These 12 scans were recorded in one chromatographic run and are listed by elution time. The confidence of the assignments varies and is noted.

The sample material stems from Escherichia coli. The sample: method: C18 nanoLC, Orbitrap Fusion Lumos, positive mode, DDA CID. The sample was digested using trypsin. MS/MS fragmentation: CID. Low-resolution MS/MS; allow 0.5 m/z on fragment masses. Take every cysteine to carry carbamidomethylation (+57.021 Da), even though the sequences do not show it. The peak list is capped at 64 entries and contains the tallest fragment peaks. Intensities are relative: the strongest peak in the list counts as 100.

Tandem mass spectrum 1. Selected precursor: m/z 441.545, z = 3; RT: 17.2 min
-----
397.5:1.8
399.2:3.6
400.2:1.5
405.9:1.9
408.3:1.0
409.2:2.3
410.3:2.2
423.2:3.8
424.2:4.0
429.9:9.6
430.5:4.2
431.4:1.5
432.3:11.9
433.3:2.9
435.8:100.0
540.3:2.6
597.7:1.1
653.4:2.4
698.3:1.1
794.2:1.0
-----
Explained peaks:
ion	m/z
y_10²⁺	540.3
p-H2O³⁺	435.8
Interpretation: QDATHGNSLSHR
Confidence: 70%

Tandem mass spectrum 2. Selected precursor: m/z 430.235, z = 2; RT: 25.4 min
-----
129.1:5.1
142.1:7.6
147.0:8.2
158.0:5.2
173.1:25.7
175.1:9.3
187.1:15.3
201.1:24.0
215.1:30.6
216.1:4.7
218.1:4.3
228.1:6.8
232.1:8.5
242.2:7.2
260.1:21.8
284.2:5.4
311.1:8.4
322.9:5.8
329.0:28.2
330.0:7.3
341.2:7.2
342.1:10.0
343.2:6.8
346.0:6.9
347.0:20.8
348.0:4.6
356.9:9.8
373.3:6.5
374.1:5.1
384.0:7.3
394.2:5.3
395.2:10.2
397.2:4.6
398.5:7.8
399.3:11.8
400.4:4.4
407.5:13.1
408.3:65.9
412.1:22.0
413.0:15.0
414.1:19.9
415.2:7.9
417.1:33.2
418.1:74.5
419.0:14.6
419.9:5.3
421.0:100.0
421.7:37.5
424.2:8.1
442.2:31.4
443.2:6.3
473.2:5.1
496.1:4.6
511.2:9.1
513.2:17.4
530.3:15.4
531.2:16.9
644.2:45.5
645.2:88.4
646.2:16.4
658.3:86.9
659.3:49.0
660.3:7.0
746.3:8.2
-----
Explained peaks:
ion	m/z
y_1	175.1
y_2	232.1
y_3	347.0
y_4	418.1
y_5	531.2
y_6	645.2
y_7	746.3
b_2	215.1
b_4	442.2
b_5	513.2
y_1-NH3	158.0
b_3-H2O	311.1
b_4-H2O	424.2
b_5-NH3	496.1
a_2	187.1
a_4	414.1
b_3 or y_3-H2O	329.0
p-H2O²⁺	421.0
y_4 13C	419.0
b_4 13C	443.2
y_6 13C	646.2
Interpretation: ITNLAN(+0.98)GR
Confidence: 95%
Elemental formula: C35H62N12O13; Matched intensity: 45%; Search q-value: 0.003

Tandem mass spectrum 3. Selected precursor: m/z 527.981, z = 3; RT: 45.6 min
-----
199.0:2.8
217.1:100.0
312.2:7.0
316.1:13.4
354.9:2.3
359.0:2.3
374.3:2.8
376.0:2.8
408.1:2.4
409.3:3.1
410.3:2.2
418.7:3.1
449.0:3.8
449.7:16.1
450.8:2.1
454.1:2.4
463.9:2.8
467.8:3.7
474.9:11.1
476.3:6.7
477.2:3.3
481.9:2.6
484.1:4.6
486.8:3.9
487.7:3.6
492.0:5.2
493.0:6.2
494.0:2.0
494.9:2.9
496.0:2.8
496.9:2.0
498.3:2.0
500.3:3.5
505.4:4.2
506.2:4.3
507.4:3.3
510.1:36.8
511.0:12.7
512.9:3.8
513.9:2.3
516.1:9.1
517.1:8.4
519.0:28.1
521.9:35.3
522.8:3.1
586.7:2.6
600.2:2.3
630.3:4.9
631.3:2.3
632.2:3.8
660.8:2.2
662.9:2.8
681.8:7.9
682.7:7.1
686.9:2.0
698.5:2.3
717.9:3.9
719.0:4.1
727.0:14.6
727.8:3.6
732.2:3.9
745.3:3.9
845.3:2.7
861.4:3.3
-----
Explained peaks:
ion	m/z
y_5	630.3
y_5²⁺	316.1
y_6	745.3
y_12²⁺	727.0
b_4	510.1
p-H2O³⁺	521.9
b_4 13C	511.0
y_5 13C	631.3
Interpretation: KQRPVNLDLQTIR selected as M+1
Confidence: 98%
Elemental formula: C68H121N23O20; Matched intensity: 26%; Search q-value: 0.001

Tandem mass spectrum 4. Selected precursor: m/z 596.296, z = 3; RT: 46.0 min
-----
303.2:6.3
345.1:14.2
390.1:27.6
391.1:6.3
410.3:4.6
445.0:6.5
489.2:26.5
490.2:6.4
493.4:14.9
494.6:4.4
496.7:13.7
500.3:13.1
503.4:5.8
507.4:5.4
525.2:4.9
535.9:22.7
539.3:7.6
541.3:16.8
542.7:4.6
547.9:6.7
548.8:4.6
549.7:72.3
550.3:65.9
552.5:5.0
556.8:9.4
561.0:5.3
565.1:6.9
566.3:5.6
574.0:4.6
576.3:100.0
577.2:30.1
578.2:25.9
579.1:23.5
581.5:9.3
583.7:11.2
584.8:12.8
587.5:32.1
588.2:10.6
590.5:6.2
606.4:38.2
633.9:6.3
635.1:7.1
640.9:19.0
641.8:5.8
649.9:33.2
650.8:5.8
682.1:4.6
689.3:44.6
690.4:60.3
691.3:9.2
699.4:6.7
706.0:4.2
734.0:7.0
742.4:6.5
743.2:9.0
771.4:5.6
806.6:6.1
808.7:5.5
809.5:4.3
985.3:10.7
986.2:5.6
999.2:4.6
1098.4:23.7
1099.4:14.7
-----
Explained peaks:
ion	m/z
y_2	303.2
y_3	390.1
y_4	489.2
y_5	576.3
y_6	689.3
y_6²⁺	345.1
b_9	985.3
b_9²⁺	493.4
b_10	1098.4
b_10²⁺	549.7
b_11²⁺	606.4
b_12²⁺	649.9
b_13²⁺	699.4
b_14²⁺	743.2
b_12-H2O²⁺	640.9
b_13-H2O²⁺	690.4
y_3 13C	391.1
y_4 13C	490.2
y_5 13C	577.2
b_9 13C	986.2
b_10 13C	1099.4
Interpretation: AVVM(+31.99)DHDANIISVSQR
Confidence: 80%

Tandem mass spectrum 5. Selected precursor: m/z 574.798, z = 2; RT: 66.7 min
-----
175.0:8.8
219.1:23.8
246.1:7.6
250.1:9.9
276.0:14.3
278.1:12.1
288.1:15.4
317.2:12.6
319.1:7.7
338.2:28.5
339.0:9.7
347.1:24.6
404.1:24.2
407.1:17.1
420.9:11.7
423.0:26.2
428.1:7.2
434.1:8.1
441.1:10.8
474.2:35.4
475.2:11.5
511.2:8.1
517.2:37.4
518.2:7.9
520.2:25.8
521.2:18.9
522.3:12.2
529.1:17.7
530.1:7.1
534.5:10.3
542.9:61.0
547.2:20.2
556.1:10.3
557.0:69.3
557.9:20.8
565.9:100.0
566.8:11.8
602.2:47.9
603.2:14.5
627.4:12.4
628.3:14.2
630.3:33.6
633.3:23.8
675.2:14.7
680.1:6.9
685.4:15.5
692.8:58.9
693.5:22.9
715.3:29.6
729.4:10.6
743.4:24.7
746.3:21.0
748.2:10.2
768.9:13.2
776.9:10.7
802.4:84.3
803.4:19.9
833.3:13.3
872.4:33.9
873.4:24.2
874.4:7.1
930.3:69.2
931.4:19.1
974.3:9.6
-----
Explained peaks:
ion	m/z
y_1	175.0
y_2	288.1
y_3	474.2
y_4	602.2
y_5	715.3
y_6	802.4
y_7	873.4
y_8	930.3
b_2	219.1
b_3	276.0
b_4	347.1
b_5	434.1
b_6	547.2
b_7	675.2
y_7-H2O²⁺	428.1
b_6-H2O	529.1
a_4	319.1
a_8	833.3
p-H2O²⁺	565.9
y_3 13C	475.2
y_4 13C	603.2
y_6 13C	803.4
y_7 13C	874.4
y_8 13C	931.4
Interpretation: M(+15.99)AGASIQWLR
Confidence: 99%
Elemental formula: C50H81N15O14S; Matched intensity: 45%; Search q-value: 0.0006; Termini: one end was not made by the enzyme

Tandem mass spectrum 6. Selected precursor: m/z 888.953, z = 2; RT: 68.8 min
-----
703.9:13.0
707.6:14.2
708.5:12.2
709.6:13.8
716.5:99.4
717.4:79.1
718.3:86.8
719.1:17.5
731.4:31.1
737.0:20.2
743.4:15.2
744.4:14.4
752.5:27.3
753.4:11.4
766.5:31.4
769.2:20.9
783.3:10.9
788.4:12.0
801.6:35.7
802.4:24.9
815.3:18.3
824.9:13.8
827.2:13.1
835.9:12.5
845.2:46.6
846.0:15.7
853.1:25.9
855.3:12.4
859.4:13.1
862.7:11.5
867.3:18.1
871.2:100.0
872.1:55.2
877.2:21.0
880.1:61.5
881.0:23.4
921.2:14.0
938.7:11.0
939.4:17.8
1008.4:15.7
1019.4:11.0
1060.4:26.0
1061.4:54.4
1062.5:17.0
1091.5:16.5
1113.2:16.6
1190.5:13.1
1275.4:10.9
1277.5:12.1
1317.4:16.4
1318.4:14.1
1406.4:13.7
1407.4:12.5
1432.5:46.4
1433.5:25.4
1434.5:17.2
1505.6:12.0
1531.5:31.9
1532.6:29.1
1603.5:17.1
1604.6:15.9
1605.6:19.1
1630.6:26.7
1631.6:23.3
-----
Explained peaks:
ion	m/z
b_10	1019.4
b_12	1190.5
Interpretation: GSDAKNLMSDGNVQIVK selected as M+1
Confidence: 30%

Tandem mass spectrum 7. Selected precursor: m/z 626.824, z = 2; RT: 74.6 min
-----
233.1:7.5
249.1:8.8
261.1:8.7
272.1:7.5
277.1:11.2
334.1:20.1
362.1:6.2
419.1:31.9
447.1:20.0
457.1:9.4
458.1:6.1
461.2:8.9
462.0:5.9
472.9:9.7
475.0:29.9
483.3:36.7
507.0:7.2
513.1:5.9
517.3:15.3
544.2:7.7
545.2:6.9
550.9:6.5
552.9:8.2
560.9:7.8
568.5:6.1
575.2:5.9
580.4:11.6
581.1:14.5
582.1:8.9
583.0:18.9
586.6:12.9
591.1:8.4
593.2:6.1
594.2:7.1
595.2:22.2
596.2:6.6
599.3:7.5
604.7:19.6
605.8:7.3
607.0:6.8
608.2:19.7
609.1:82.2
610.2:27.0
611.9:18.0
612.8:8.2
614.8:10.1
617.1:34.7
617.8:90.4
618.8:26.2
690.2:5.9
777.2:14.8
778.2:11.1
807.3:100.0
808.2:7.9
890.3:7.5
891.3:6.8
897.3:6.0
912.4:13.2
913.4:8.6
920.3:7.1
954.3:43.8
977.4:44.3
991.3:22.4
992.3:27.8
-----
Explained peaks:
ion	m/z
y_5	575.2
y_6	690.2
y_7	777.2
y_8	890.3
y_9	991.3
b_2	261.1
b_3	362.1
b_4	475.0
b_8	920.3
b_4-H2O	457.1
b_5-H2O	544.2
a_2	233.1
a_3	334.1
a_4	447.1
p-H2O²⁺	617.1
Interpretation: IFTLSDGWQGK selected as M+1
Confidence: 99%
Elemental formula: C58H86N14O17; Matched intensity: 19%; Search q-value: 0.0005

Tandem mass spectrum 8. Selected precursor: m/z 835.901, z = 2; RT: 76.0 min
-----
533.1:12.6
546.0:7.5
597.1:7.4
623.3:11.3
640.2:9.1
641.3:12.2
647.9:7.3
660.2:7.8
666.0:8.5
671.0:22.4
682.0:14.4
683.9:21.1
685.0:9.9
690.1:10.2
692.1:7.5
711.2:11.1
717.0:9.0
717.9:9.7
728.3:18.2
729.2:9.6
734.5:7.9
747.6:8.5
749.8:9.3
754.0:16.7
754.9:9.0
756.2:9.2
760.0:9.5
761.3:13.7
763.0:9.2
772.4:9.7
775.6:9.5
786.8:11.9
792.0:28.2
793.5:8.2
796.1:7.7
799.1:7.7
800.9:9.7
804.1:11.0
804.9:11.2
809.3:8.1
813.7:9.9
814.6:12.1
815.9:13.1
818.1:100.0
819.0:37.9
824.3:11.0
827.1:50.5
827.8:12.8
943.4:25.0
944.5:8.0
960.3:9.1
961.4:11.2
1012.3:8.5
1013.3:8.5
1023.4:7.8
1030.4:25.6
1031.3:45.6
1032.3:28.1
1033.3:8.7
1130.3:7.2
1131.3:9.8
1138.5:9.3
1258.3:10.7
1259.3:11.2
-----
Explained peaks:
ion	m/z
y_5	597.1
y_8	960.3
y_9	1031.3
y_10	1130.3
b_6	640.2
b_7	711.2
y_8-NH3	943.4
b_6-NH3	623.3
p-H2O²⁺	827.1
y_8-NH3 13C	944.5
y_9 13C	1032.3
Interpretation: ELAVQVAEAM(+31.99)TDFSK
Confidence: 25%

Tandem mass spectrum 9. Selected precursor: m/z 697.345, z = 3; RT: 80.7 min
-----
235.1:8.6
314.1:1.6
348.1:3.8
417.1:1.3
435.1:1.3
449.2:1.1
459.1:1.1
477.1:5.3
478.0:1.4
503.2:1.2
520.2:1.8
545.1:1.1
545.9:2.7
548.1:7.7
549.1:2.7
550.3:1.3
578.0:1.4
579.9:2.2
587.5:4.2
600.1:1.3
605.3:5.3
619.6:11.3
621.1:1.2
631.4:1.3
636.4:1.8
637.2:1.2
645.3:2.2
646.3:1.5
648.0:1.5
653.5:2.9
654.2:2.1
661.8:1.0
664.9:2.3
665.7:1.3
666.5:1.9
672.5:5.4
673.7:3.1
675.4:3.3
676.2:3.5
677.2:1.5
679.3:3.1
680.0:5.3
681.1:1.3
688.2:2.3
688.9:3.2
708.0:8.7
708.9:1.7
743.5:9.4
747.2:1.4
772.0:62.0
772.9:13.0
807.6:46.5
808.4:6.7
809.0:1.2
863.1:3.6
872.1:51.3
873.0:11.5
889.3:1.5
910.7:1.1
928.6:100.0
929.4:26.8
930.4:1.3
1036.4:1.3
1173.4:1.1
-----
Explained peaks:
ion	m/z
y_6	645.3
y_10²⁺	587.5
y_12²⁺	672.5
y_13²⁺	708.0
y_14²⁺	743.5
y_15²⁺	772.0
y_16²⁺	807.6
y_17²⁺	872.1
y_18²⁺	928.6
y_18³⁺	619.6
b_2	235.1
b_3	348.1
b_4	477.1
b_5	548.1
b_6	605.3
b_7	676.2
y_17-H2O²⁺	863.1
b_4 13C	478.0
b_5 13C	549.1
b_7 13C	677.2
Interpretation: AM(+31.99)IEAGAAAVHFEDQLASVK
Confidence: 85%
Elemental formula: C90H144N24O31S; Matched intensity: 73%; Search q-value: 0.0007

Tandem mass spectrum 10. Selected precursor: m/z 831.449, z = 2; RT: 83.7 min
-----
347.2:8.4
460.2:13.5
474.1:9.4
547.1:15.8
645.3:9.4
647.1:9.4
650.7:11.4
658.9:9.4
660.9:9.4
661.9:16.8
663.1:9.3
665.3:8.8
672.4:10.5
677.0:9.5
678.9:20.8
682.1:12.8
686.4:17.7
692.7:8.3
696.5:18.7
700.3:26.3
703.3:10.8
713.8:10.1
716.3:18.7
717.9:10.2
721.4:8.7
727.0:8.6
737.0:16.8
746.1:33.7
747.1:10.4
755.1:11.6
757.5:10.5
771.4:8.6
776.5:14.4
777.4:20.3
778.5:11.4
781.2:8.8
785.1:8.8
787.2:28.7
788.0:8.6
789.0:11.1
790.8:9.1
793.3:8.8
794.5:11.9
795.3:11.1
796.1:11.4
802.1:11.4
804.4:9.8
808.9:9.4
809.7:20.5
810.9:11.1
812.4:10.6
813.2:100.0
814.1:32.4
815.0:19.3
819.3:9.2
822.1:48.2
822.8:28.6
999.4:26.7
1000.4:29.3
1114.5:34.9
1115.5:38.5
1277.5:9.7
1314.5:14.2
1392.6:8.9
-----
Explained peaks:
ion	m/z
y_3	347.2
y_4	460.2
y_6	672.4
y_9	999.4
y_10	1114.5
y_11	1277.5
y_13²⁺	746.1
b_5	547.1
b_12	1314.5
p-H2O²⁺	822.1
Interpretation: GIVNYDPTELVITAR selected as M+1
Confidence: 99%
Elemental formula: C74H121N19O24; Matched intensity: 20%; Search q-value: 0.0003

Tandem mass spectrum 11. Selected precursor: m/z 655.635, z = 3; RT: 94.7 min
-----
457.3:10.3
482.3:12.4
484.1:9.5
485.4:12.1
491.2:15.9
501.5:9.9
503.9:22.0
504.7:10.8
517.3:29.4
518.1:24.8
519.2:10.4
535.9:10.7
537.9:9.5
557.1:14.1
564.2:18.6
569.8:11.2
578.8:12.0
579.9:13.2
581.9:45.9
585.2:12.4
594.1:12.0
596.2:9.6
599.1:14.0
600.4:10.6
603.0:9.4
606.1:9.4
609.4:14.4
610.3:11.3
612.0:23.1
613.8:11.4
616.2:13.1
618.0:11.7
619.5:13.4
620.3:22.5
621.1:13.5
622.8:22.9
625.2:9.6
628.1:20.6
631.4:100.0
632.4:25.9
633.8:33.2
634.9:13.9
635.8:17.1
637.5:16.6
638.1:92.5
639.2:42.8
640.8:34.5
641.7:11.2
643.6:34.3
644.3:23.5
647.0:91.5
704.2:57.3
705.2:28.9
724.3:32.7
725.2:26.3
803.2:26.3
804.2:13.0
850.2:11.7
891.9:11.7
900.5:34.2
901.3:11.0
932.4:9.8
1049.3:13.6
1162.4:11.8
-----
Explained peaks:
ion	m/z
y_5	704.2
y_6	803.2
y_10²⁺	594.1
b_6	517.3
b_10²⁺	482.3
b_12	1162.4
b_12²⁺	581.9
b_13²⁺	631.4
b_14²⁺	724.3
b_17²⁺	900.5
y_5 13C	705.2
y_6 13C	804.2
Interpretation: SSEGGVFNNAAQVWNHTF
Confidence: 90%
Elemental formula: C87H121N25O28; Matched intensity: 29%; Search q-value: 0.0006; Termini: one end was not made by the enzyme

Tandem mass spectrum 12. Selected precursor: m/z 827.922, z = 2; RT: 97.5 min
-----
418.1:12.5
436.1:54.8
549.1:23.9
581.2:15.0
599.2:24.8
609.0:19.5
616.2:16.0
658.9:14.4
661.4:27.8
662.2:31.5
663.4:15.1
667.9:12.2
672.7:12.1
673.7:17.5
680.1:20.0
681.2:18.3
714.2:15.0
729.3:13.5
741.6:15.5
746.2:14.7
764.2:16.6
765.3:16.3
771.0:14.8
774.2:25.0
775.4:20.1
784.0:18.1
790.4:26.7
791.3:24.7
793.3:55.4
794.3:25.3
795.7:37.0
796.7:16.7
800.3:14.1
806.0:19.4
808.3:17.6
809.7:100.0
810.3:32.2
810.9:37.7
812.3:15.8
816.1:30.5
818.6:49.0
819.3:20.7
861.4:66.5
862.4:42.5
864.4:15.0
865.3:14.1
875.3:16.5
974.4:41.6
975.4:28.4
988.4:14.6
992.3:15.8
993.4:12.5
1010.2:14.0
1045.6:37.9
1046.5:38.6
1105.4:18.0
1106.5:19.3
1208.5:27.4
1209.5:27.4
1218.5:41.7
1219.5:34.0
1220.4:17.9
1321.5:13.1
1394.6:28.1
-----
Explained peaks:
ion	m/z
y_3	436.1
y_4	549.1
y_5	662.2
y_6	790.4
y_7	861.4
y_8	974.4
y_9	1045.6
y_10	1208.5
b_7	680.1
b_8	793.3
b_9	864.4
b_10	992.3
b_11	1105.4
b_12	1218.5
a_6	581.2
a_5 or y_3-H2O	418.1
p-H2O²⁺	818.6
y_5 13C	663.4
b_8 13C	794.3
y_7 13C	862.4
b_10 13C	993.4
b_12 13C	1219.5
Interpretation: M(+15.99)LGGAYAIAQLLCEK selected as M+1
Confidence: 99%
Elemental formula: C72H120N18O22S2; Matched intensity: 42%; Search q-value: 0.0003